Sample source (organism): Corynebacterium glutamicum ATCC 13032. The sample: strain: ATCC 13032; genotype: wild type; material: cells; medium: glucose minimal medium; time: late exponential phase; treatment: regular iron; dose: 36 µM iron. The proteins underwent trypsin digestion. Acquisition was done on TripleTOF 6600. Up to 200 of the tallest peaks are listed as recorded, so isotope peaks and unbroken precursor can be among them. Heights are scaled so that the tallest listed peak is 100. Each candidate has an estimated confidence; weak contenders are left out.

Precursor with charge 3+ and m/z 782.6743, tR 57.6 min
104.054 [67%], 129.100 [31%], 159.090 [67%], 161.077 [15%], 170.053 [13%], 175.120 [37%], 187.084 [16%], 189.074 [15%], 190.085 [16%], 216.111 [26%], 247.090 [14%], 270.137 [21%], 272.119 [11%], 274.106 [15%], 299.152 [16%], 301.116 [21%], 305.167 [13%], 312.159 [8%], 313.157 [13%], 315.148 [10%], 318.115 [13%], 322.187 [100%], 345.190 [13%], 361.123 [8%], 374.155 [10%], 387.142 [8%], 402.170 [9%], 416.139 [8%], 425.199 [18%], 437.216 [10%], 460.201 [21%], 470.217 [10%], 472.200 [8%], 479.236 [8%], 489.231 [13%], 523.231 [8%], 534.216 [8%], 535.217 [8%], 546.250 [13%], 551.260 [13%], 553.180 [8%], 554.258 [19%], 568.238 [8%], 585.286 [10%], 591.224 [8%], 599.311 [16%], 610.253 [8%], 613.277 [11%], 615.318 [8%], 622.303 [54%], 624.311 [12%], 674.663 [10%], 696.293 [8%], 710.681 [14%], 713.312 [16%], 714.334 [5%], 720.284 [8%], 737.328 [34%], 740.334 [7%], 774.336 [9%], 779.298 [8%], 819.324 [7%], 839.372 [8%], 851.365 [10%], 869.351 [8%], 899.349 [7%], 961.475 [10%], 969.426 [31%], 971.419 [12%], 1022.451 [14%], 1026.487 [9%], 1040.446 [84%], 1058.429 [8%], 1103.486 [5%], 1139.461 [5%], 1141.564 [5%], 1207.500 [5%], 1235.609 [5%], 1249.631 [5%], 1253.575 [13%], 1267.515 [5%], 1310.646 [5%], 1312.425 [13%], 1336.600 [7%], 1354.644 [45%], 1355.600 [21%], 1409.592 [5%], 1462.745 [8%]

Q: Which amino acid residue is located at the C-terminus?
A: Arginine, symbol R.

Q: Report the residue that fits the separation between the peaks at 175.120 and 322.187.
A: The spacing of 147.067 matches phenylalanine (F), whose residue mass is 147.068.

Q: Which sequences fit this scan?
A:
1) MGEWSADSKTNVATMDANDFR (confidence 0.99)

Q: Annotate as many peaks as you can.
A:
* 104.054 = immonium M
* 159.090 = immonium W
* 161.077 = a2
* 175.120 = y1
* 189.074 = b2
* 274.106 = internal SAD
* 301.116 = internal DAN
* 305.167 = y2-NH3
* 318.115 = b3
* 322.187 = y2
* 437.216 = y3
* 551.260 = y4
* 591.224 = b5
* 622.303 = y5
* 720.284 = y6-NH3
* 737.328 = y6
* 969.426 = y8
* 1022.451 = y9-H2O
* 1040.446 = y9
* 1207.500 = b11
* 1253.575 = y11
* 1336.600 = y12-H2O